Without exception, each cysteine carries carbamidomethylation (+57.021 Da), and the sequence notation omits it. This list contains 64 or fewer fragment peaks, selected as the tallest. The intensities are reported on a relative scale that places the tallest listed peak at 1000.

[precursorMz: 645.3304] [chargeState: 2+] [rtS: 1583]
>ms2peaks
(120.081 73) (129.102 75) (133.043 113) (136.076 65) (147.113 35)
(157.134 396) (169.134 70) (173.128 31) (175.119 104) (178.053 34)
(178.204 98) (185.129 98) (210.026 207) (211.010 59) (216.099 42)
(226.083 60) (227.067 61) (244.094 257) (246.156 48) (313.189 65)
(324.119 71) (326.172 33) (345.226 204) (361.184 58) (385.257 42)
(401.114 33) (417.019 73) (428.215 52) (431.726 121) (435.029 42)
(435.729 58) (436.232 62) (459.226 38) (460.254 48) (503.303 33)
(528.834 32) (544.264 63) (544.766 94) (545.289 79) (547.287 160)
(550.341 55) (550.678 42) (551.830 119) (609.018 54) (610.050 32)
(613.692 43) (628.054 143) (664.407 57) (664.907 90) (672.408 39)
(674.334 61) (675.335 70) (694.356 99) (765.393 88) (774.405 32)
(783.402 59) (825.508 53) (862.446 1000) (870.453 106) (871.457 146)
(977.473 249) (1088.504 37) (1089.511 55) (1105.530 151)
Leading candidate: AIQDPAFSDGIR
Assignment confidence: 99%
Next best: -
Modifications: none
From protein: E3 ubiquitin-protein ligase HUWE1 (HUWE1, Q7Z6Z7)
Residues: 518-529
Protein's organism: Homo sapiens
Measured neutral mass: 1288.646 Da
Ion assignments: y8 = 862.446; a2 = 157.134; int(QD) = 244.094; y9 = 977.473; y3 = 345.226; y5 = 547.287; y10 = 1105.530; y8++ = 431.726; y1 = 175.119; y6 = 694.356; b2 = 185.129; y7 = 765.393; F immonium = 120.081; b3 = 313.189; y10-H2O++ = 544.264; b4 = 428.215; y4 = 460.254; int(QD-CO) = 216.099; y10-NH3 = 1088.504
Probably mixed in: QECPVECPLR [z=2] - y3 = 385.257; y4 = 545.289; y5 = 674.334; y7 = 870.453

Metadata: Organism(s): Homo sapiens. Recorded for this sample: material: cells; genotype: overexpression of Flag-tagged SETD5 and OGT; treatment: Thiamet-G (OGA inhibitor); extract: anti-FLAG immunoprecipitation, SETD5 gel band in-gel tryptic digest. The sample was digested using trypsin. Instrument = Orbitrap Fusion Lumos; fragmentation = HCD.